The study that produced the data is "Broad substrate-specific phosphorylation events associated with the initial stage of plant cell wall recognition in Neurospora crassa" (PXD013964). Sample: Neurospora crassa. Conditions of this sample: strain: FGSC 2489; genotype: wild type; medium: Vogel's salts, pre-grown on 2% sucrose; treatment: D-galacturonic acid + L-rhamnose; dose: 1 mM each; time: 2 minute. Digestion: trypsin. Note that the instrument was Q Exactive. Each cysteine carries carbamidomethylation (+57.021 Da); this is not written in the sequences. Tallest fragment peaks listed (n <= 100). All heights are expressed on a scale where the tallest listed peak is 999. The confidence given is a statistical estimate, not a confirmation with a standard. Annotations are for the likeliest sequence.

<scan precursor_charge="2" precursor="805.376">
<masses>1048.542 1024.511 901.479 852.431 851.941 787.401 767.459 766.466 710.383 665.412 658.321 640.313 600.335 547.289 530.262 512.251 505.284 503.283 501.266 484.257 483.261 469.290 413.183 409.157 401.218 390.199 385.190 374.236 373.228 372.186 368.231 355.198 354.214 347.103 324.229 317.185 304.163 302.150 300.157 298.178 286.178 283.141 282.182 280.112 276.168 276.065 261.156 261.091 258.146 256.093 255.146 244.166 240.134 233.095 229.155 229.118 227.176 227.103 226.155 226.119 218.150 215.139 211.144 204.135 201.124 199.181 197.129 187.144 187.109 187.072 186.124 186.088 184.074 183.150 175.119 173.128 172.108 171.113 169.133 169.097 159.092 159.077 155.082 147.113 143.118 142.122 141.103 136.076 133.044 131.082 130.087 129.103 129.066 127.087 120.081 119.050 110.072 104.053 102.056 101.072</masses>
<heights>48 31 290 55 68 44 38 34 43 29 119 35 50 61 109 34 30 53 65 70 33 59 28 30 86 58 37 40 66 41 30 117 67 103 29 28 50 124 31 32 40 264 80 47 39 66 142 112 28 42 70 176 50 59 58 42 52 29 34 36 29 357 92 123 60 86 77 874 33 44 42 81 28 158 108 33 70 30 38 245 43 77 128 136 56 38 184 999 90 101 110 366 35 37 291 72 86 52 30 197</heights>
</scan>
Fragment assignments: y1 +K 147.11, y2 +G 204.14, y5 +MGI 505.28, b2 +ME 261.09, y1-18 129.10, y1-17 130.09, y2-18 186.12, y2-17 187.11, a2 233.10, immonium E 102.06, immonium M 104.05
Putative peptide: MEVEKVEEMMGIGK [0.90]
Modifications: none
Share of listed intensity explained: 11%
Backbone bonds with an ion: 4 of 13
Stretches of unproven order: M1-E2, V3-M9, M10-I12